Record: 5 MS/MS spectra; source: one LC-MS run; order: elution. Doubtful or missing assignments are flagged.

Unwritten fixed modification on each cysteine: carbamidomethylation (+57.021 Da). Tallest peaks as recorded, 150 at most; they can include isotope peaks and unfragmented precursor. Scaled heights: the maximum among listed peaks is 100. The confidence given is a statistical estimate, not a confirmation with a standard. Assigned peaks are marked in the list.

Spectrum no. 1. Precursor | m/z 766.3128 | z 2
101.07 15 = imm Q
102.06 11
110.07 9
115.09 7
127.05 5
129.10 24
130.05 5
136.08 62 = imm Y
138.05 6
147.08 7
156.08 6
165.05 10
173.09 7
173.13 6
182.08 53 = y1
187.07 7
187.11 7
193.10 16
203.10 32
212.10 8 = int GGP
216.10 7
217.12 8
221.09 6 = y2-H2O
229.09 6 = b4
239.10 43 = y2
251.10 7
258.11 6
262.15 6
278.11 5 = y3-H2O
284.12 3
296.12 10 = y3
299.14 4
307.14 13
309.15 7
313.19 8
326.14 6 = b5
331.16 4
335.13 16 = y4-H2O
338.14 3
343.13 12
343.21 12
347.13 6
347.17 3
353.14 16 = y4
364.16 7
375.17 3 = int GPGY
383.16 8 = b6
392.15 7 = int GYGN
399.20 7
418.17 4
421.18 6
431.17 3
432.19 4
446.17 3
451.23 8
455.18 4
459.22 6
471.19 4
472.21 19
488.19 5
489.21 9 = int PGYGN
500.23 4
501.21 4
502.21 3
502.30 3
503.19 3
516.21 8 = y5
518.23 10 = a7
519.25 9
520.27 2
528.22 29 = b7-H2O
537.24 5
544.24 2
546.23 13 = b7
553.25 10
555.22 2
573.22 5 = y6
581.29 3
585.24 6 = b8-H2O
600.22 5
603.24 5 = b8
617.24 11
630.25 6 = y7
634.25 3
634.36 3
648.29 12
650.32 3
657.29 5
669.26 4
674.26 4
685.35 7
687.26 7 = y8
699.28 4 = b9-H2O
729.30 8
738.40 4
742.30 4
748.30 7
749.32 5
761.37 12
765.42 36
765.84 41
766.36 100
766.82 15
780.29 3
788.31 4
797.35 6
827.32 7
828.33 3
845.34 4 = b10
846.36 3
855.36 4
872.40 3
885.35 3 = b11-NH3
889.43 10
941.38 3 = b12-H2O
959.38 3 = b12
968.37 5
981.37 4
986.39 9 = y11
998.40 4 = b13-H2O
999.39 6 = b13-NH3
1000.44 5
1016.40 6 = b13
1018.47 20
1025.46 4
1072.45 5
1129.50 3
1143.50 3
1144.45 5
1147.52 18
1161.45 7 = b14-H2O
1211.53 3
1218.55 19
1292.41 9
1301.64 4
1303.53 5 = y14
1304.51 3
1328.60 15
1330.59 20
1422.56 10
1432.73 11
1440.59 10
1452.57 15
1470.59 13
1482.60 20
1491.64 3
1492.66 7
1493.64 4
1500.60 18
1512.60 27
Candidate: GGGGPGYGNQGGGYGGGY
Confidence: 0.99
Also possible: none found
Molecular formula: C65H86N20O24
Error: -0.9 ppm
Bonds covered: 13 of 17
Order not fixed by the main ion series: N9-Q10

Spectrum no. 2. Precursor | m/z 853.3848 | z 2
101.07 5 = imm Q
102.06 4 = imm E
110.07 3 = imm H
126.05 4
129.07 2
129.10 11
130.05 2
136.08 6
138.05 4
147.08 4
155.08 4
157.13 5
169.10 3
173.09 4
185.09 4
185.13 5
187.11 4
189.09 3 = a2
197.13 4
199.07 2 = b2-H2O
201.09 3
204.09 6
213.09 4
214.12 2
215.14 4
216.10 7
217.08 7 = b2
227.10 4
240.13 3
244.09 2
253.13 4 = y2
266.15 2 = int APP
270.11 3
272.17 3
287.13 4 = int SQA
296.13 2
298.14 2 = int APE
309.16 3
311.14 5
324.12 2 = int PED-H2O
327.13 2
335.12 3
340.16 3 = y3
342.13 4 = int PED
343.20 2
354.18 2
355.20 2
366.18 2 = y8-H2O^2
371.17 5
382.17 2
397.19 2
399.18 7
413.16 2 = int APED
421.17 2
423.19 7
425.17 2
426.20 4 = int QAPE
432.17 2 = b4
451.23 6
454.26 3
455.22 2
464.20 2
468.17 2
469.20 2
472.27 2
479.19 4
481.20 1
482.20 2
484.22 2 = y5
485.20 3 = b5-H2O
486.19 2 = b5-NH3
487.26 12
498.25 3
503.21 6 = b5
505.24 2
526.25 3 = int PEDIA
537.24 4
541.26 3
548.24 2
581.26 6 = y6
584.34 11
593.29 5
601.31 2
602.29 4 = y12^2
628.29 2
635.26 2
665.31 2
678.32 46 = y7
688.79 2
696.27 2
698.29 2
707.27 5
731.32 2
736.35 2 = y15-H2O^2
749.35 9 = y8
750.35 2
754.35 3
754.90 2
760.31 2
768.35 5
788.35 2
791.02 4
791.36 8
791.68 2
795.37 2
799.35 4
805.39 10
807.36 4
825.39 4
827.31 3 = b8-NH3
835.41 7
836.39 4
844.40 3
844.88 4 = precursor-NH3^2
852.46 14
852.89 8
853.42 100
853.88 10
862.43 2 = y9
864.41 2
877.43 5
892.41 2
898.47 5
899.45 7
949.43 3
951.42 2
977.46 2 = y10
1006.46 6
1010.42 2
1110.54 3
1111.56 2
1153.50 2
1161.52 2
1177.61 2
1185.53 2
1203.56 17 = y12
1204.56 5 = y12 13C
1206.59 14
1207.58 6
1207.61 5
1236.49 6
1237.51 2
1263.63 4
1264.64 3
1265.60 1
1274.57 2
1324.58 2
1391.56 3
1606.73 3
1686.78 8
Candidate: SESQAPEDIAPPGSSPH
Confidence: 0.90
Also possible: none found
Molecular formula: C71H108N20O29
Error: -2.4 ppm
Bonds covered: 11 of 16
Order not fixed by the main ion series: S1-E2, S3-Q4, P6-E7, G13-S14, P16-H17

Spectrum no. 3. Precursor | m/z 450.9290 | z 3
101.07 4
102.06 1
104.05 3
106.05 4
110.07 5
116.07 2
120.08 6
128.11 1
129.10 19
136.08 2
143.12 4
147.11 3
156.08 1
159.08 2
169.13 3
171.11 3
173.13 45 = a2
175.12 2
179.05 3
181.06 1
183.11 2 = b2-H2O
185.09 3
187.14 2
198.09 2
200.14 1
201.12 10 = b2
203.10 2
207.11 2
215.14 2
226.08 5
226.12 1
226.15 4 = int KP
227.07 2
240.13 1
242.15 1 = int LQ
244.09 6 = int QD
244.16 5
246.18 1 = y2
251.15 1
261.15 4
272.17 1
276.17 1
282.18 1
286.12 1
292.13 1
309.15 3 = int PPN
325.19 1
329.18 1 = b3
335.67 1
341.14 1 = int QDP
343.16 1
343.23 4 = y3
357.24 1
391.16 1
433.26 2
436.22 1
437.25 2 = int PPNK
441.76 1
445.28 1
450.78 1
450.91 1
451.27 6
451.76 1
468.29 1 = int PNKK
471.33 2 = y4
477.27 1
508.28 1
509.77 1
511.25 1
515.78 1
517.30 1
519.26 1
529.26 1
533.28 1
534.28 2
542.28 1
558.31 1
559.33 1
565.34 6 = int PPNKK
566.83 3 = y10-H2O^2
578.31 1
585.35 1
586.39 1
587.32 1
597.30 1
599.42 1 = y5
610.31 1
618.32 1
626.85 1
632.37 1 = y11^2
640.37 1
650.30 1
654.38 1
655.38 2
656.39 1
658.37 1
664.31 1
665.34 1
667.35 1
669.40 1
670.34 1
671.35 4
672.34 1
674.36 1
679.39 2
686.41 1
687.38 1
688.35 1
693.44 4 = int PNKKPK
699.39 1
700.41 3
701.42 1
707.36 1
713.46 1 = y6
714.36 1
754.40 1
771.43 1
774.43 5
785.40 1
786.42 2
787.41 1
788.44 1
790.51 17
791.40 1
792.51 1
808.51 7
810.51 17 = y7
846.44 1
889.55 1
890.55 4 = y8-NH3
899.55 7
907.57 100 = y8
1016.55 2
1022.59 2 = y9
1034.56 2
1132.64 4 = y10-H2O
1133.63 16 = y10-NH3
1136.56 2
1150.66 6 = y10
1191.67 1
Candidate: SLQDPPNKKPKV
Confidence: 0.99
Also possible: none found
Molecular formula: C60H103N17O18
Error: -1.1 ppm
Bonds covered: 10 of 11
Order not fixed by the main ion series: K11-V12

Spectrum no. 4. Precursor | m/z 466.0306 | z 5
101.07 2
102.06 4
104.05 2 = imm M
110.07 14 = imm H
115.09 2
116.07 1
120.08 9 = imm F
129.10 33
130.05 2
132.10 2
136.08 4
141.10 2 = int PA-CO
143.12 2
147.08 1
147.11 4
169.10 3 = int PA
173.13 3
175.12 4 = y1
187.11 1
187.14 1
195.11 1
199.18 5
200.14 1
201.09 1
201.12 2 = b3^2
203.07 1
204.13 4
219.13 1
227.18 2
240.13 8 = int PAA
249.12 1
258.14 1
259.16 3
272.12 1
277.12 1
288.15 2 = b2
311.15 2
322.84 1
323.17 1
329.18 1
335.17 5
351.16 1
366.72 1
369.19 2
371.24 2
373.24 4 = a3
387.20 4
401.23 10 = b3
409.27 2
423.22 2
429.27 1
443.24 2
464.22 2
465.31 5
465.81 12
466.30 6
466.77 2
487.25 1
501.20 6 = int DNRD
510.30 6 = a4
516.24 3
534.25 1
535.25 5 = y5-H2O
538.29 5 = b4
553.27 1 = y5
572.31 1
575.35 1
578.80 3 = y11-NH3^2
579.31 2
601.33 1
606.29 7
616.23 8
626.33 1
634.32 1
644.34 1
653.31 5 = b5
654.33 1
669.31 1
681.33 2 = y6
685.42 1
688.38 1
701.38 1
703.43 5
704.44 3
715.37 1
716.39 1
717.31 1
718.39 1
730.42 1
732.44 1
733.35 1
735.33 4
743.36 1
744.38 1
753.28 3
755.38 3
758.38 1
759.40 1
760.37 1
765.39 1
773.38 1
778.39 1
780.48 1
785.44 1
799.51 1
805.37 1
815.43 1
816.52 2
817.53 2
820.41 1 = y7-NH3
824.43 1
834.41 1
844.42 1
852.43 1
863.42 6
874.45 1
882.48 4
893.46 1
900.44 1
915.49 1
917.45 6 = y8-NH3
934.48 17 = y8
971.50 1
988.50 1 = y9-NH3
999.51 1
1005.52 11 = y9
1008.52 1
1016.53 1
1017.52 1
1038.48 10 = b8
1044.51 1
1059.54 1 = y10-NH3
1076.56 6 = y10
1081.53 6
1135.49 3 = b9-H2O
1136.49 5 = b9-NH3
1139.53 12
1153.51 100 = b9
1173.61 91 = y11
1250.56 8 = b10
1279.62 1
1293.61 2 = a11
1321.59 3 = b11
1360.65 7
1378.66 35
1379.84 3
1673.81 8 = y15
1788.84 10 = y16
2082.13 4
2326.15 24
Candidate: RMLHDNRDDPAAPRQSGSFR
Confidence: 0.99
Also possible: none found
Molecular formula: C95H152N36O31S
Error: +0.9 ppm
Bonds covered: 12 of 19
Order not fixed by the main ion series: R1-M2, N6-D8, P13-R14, S16-F19

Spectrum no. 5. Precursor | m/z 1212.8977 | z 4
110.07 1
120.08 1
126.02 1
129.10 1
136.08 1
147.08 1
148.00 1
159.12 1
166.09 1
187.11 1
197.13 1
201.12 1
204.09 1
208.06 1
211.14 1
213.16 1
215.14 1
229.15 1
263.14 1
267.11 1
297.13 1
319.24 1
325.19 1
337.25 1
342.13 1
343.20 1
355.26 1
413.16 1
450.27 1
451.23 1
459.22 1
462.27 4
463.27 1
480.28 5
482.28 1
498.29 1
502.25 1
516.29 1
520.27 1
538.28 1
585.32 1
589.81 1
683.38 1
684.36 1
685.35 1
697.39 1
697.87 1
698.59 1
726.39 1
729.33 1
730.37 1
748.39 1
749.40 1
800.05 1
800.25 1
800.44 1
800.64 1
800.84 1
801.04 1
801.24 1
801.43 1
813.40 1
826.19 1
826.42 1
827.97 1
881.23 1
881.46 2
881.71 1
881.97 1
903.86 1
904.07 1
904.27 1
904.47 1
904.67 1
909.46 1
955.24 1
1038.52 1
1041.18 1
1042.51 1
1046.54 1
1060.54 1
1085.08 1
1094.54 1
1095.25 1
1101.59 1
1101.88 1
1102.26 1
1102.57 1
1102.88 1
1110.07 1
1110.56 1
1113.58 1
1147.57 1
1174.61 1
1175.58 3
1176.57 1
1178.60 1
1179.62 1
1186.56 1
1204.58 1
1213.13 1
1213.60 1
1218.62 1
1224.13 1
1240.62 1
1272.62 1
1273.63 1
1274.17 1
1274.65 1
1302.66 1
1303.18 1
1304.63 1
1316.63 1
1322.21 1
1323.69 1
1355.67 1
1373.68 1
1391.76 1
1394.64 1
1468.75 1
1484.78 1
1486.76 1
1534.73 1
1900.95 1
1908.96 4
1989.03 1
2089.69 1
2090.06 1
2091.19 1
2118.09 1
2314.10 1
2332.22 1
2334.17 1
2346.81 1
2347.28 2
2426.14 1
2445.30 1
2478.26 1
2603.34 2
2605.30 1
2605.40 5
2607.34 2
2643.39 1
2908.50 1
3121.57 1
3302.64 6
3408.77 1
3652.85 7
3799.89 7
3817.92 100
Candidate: no peptide assigned

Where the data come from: The origin of the sample is Mus musculus. Peptidomics of mouse enteroendocrine cells (FACS-purified NeuroD1/YFP-positive cells), gastrointestinal tissue and primary intestinal culture supernatants to identify novel gut-derived peptides. Designs include regional comparison along the gut, basal versus forskolin/IBMX/glucose-stimulated secretion, and lean versus high fat diet-fed mice. Selected candidate peptides were then tested in vivo for effects on glucose tolerance. These are peptides measured without any protease digest. Run on Q Exactive.